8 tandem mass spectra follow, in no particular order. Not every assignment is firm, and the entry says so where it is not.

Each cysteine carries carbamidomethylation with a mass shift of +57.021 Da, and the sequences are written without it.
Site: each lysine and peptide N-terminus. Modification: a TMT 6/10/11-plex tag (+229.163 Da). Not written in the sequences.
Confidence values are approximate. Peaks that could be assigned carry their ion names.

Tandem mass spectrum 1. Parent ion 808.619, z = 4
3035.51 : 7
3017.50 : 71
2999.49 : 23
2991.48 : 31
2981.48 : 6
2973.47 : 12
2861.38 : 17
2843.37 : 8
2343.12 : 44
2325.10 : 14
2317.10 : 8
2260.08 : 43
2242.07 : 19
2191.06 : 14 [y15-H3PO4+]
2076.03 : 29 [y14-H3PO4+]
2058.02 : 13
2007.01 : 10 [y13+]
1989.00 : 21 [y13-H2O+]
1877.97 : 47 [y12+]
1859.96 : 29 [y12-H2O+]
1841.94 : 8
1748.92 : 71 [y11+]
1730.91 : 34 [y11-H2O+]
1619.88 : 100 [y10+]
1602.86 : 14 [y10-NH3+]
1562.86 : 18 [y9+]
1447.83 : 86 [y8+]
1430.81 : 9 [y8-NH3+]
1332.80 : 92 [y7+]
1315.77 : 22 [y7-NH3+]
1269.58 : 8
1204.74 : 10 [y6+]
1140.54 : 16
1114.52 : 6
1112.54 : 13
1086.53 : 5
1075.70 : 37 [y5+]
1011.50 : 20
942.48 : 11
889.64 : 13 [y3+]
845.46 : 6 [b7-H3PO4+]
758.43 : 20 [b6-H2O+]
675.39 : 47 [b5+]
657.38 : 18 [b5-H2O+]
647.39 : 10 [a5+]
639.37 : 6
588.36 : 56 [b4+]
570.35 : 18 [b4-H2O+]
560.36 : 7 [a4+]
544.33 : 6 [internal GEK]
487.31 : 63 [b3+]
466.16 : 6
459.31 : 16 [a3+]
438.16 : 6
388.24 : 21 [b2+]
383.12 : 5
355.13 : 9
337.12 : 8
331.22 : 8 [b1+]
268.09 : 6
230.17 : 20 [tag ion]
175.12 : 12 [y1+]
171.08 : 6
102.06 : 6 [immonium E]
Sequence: TGVTSTS(+79.97)DS(+79.97)EEEGDDQEGEKKR, probability 80%; or TGVTST(+79.97)SDS(+79.97)EEEGDDQEGEKKR, probability 15%

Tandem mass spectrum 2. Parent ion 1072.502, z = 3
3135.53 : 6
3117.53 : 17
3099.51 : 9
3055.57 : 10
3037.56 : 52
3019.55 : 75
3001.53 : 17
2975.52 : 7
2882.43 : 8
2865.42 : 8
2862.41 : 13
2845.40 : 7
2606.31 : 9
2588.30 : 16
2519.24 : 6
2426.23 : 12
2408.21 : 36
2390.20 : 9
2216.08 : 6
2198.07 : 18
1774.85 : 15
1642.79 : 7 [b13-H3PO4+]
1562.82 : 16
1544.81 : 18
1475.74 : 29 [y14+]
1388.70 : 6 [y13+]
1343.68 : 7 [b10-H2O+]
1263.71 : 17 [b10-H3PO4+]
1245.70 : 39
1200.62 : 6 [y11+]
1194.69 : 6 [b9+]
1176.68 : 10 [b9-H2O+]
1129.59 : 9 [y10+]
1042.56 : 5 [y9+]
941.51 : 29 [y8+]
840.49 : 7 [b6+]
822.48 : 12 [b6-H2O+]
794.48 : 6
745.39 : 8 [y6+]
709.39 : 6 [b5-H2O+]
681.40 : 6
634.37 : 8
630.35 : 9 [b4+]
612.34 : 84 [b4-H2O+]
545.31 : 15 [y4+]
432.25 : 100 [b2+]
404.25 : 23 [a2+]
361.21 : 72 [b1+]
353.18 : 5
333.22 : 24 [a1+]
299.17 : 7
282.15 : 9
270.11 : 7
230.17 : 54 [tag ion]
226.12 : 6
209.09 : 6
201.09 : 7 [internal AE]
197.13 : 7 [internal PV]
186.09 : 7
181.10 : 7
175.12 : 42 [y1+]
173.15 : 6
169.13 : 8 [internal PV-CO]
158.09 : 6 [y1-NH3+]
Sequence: MAPTPIPTRS(+79.97)PS(+79.97)DSSTASTPVAEQIER, probability 50%; or MAPT(+79.97)PIPTRS(+79.97)PSDSSTASTPVAEQIER, probability 30%; or MAPTPIPT(+79.97)RS(+79.97)PSDSSTASTPVAEQIER, probability 10%; or MAPTPIPTRS(+79.97)PSDS(+79.97)STASTPVAEQIER, probability 5%

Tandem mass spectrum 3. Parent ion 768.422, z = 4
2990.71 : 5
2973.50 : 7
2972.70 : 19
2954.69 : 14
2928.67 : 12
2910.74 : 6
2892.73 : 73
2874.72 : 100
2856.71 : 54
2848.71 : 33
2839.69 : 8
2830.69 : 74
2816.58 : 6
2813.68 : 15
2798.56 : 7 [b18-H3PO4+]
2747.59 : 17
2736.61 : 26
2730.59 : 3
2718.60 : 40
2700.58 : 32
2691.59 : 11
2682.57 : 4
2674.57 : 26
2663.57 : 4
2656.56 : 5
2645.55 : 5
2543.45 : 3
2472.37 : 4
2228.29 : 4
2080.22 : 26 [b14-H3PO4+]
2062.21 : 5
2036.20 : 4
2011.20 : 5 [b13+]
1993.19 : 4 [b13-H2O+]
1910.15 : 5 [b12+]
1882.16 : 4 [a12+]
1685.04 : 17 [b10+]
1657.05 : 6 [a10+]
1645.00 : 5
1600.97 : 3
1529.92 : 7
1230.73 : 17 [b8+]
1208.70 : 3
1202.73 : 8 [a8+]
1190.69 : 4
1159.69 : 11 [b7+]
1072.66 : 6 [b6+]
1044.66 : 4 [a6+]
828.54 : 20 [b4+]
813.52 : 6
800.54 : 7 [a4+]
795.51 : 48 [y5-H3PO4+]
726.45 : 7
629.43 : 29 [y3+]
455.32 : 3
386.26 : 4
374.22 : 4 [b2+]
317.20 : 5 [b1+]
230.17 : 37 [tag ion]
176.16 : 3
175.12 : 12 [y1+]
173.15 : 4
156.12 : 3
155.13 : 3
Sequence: SGPKPFSAPKPQTS(+79.97)PS(+79.97)PKR, probability 90%
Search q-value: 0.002

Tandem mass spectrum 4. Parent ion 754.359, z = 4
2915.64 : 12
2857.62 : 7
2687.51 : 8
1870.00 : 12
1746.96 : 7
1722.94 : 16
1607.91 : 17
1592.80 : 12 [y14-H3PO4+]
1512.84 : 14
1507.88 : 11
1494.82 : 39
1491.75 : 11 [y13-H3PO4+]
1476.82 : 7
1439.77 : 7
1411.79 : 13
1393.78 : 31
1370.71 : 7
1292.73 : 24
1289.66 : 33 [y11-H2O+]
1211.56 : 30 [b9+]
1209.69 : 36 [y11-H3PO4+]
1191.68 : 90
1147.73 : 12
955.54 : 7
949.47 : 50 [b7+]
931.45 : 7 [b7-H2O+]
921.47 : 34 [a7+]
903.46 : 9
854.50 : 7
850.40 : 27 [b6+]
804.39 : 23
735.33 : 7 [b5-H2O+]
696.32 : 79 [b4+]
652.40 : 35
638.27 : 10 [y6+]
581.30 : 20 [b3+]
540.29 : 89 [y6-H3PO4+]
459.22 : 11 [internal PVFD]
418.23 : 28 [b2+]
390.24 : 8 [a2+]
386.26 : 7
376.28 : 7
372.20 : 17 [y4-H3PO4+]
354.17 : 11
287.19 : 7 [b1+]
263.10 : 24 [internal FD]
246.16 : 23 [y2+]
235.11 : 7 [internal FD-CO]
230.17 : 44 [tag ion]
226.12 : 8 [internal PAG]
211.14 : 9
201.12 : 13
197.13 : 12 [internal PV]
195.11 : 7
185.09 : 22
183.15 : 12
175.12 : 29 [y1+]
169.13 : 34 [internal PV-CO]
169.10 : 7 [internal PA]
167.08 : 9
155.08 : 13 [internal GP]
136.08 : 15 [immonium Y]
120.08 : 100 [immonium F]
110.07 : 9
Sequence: GMYDGPVFDLTTT(+79.97)PKGGTPAGS(+79.97)AR, probability 40%; or GMYDGPVFDLT(+79.97)TTPKGGTPAGS(+79.97)AR, probability 25%; or GMYDGPVFDLTTTPKGGT(+79.97)PAGS(+79.97)AR, probability 20%; or GMYDGPVFDLTT(+79.97)TPKGGTPAGS(+79.97)AR, probability 10%

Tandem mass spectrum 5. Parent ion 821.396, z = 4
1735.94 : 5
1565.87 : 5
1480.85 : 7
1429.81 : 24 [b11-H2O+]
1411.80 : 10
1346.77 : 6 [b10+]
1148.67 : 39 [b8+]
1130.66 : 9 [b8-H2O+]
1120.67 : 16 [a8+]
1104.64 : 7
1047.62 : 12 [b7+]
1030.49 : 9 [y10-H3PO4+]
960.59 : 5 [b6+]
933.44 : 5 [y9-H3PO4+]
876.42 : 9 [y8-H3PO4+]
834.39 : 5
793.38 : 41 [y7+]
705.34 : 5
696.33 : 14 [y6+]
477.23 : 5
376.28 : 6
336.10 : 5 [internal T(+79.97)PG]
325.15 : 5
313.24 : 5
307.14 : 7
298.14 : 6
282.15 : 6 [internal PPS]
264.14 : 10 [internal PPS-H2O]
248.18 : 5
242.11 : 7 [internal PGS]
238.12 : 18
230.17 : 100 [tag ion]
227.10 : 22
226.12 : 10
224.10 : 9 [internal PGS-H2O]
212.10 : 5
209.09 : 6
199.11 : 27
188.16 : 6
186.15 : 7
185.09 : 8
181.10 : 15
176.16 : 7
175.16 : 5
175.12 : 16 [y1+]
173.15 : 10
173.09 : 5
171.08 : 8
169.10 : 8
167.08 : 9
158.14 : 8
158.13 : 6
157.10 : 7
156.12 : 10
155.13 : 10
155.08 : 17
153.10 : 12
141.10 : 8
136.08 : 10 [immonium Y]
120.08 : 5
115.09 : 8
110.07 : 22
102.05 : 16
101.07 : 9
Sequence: AGKSGTSTPTTPGSTAIT(+79.97)PGT(+79.97)PPSYSSR, probability 55%; or AGKSGTSTPTT(+79.97)PGSTAITPGT(+79.97)PPSYSSR, probability 20%; or AGKSGTSTPTTPGS(+79.97)TAITPGT(+79.97)PPSYSSR, probability 5%; or AGKSGTSTPTTPGST(+79.97)AITPGT(+79.97)PPSYSSR, probability 5%

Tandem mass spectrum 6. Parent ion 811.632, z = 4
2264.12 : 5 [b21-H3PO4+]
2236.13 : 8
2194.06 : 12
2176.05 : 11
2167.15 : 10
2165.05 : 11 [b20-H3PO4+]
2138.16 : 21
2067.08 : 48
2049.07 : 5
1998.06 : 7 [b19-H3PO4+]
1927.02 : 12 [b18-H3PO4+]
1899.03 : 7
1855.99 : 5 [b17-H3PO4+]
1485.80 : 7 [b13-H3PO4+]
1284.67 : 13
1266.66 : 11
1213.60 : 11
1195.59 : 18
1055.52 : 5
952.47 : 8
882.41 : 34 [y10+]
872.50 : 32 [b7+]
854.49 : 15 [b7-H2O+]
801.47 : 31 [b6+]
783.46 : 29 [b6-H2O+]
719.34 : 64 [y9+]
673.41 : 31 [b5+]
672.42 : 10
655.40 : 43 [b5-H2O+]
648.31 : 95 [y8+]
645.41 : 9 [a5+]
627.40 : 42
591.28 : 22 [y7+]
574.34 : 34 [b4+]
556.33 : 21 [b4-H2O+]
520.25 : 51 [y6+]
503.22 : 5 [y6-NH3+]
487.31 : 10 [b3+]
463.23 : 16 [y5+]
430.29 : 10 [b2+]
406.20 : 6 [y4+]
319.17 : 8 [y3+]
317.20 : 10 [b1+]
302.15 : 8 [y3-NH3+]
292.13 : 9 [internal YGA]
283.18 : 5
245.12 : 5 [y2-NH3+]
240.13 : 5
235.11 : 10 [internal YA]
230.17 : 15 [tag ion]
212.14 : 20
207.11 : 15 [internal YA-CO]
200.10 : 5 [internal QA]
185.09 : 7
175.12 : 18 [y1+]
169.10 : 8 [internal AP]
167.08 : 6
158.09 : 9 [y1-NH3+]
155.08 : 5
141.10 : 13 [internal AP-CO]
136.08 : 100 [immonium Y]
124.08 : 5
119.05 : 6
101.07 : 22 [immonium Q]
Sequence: SLGSVQAPS(+79.97)YGARPVSSAAS(+79.97)VYAGAGGSGSR, probability 55%; or SLGSVQAPSYGARPVSS(+79.97)AAS(+79.97)VYAGAGGSGSR, probability 20%; or SLGSVQAPSYGARPVS(+79.97)SAAS(+79.97)VYAGAGGSGSR, probability 15%

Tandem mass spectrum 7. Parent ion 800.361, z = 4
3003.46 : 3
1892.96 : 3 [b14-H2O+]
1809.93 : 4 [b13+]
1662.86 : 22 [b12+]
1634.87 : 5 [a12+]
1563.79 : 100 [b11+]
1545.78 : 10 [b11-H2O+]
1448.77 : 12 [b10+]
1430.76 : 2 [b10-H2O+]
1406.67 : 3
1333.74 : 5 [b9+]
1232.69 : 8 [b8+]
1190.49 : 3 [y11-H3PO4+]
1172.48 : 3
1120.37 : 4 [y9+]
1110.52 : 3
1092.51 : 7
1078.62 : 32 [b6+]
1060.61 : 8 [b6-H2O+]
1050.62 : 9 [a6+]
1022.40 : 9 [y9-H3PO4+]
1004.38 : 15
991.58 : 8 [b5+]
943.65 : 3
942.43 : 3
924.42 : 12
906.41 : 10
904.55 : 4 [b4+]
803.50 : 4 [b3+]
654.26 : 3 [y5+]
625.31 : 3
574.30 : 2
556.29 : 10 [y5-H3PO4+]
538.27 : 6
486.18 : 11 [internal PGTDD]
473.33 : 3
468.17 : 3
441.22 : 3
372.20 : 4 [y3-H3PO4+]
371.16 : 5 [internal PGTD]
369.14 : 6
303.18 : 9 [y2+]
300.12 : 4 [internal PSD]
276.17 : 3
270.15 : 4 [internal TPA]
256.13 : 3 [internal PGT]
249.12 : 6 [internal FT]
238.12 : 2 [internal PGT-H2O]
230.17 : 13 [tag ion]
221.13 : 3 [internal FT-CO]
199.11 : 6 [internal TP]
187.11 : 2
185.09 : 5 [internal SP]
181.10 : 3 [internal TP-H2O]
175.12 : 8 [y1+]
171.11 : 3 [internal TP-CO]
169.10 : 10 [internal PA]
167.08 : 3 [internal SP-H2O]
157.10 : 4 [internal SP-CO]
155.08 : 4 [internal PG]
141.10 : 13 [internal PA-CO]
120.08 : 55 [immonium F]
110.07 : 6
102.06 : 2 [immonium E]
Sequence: SKETSSPGTDDVFTPAPSDS(+79.97)PSS(+79.97)QR, probability 45%; or SKETSSPGTDDVFT(+79.97)PAPSDSPSS(+79.97)QR, probability 35%; or SKETSSPGTDDVFTPAPS(+79.97)DSPSS(+79.97)QR, probability 10%

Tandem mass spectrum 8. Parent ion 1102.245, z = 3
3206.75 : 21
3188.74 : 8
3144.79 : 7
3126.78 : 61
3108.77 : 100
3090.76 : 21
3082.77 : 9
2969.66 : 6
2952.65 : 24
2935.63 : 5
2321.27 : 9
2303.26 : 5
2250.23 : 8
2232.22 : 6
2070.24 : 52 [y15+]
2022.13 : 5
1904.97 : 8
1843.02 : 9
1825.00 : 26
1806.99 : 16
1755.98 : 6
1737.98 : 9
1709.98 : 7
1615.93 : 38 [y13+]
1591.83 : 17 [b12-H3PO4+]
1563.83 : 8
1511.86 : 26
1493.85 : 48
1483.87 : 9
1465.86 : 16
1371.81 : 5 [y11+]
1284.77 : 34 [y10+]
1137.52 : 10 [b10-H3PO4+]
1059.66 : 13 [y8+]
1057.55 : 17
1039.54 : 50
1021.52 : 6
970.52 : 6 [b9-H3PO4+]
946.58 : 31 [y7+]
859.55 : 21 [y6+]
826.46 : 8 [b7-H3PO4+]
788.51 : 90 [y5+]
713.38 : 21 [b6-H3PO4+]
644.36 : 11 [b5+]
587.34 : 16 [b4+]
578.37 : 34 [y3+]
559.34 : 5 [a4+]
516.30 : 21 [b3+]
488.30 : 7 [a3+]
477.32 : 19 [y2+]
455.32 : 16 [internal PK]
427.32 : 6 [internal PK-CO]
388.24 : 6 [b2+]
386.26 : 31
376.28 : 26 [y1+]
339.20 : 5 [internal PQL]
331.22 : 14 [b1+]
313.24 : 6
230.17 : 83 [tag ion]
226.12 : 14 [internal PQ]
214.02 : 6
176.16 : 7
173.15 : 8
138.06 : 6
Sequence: TGQAGS(+79.97)LSGS(+79.97)PKPFSPQLSAPITTK, probability 70%; or TGQAGSLS(+79.97)GS(+79.97)PKPFSPQLSAPITTK, probability 15%; or TGQAGS(+79.97)LSGSPKPFS(+79.97)PQLSAPITTK, probability 10%

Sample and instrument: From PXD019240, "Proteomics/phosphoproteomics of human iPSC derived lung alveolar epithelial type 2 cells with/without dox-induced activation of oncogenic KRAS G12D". The sample was taken from Homo sapiens. The digesting enzyme was trypsin. Note that the instrument was Q Exactive HF-X. The peak lists were processed by MaxQuant, which moves fragments of known charge to their 1+ m/z.